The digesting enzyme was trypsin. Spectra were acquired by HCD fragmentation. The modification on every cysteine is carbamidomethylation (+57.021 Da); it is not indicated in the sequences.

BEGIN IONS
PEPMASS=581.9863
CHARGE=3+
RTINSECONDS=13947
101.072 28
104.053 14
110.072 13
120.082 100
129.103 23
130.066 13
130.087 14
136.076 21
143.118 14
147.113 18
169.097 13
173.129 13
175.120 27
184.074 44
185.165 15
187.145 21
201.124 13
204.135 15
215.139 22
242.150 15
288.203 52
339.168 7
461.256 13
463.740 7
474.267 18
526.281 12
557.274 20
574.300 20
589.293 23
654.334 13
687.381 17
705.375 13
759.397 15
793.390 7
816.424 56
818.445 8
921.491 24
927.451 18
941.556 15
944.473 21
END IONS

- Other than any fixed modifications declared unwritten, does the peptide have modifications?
  Modifications to report: none.

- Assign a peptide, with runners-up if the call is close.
  * QNLFAIIQGGLDADLR - near certain

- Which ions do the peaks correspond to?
  imm. F 120.082
y8 816.424
y2 288.203
a1 101.072
y1 175.120
y5 589.293
y9 944.473
b5 574.300
b5-NH3 557.274
y9-NH3 927.451
y4 474.267
b6 687.381
internal IQ 242.150
y7 759.397
y9-H2O(2+) 463.740
b3-NH3 339.168